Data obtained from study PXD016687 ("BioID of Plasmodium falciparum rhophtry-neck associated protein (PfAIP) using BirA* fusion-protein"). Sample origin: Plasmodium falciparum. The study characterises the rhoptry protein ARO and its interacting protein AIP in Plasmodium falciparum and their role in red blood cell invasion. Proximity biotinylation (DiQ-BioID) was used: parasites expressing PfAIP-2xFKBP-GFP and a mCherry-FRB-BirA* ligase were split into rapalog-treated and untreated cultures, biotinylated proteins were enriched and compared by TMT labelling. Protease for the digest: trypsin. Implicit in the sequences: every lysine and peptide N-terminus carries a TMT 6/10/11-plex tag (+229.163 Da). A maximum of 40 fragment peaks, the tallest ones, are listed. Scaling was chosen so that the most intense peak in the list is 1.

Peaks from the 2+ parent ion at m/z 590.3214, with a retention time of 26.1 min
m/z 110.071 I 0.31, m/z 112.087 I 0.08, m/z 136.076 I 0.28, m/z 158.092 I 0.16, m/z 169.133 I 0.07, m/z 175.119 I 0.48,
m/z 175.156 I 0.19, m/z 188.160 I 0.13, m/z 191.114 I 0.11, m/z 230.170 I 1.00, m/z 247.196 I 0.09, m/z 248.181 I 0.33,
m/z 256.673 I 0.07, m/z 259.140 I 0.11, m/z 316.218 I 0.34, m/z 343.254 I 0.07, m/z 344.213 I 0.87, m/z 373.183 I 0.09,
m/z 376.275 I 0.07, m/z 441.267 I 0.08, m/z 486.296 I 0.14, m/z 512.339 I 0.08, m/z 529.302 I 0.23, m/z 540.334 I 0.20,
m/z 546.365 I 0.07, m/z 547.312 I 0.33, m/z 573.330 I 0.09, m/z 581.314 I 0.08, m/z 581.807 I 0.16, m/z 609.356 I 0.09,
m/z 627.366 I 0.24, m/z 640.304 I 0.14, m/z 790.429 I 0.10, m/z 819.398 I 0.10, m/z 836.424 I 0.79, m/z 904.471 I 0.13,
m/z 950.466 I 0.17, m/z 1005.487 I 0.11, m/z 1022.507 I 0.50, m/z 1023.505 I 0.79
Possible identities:
  NPVSYNTR | almost certain
Modified residues: only the fixed ones
Molecular formula: C48[13C]4H83N14[15N]O16
Monoisotopic mass: 1178.6247 Da
Cleavages seen: 7 of 7
Protein: Ubiquitin carboxyl-terminal hydrolase, putative (PF3D7_0726500, Q8IBJ1)
Residues whose order the peaks leave open: none
Peak labels:
m/z 110.071 I 0.31 (none), m/z 112.087 I 0.08 (immonium R-17), m/z 136.076 I 0.28 (immonium Y), m/z 158.092 I 0.16 (y1-17), m/z 169.133 I 0.07 (none), m/z 175.119 I 0.48 (y1),
m/z 175.156 I 0.19 (none), m/z 188.160 I 0.13 (none), m/z 191.114 I 0.11 (none), m/z 230.170 I 1.00 (tag ion), m/z 247.196 I 0.09 (none), m/z 248.181 I 0.33 (none),
m/z 256.673 I 0.07 (none), m/z 259.140 I 0.11 (y2-17), m/z 316.218 I 0.34 (a1), m/z 343.254 I 0.07 (none), m/z 344.213 I 0.87 (b1), m/z 373.183 I 0.09 (y3-17),
m/z 376.275 I 0.07 (none), m/z 441.267 I 0.08 (b2), m/z 486.296 I 0.14 (none), m/z 512.339 I 0.08 (a3), m/z 529.302 I 0.23 (none), m/z 540.334 I 0.20 (b3),
m/z 546.365 I 0.07 (none), m/z 547.312 I 0.33 (none), m/z 573.330 I 0.09 (none), m/z 581.314 I 0.08 (parent-18^2), m/z 581.807 I 0.16 (parent-17^2), m/z 609.356 I 0.09 (b4-18),
m/z 627.366 I 0.24 (b4), m/z 640.304 I 0.14 (y5), m/z 790.429 I 0.10 (b5), m/z 819.398 I 0.10 (y7-17), m/z 836.424 I 0.79 (y7), m/z 904.471 I 0.13 (b6),
m/z 950.466 I 0.17 (none), m/z 1005.487 I 0.11 (none), m/z 1022.507 I 0.50 (none), m/z 1023.505 I 0.79 (none)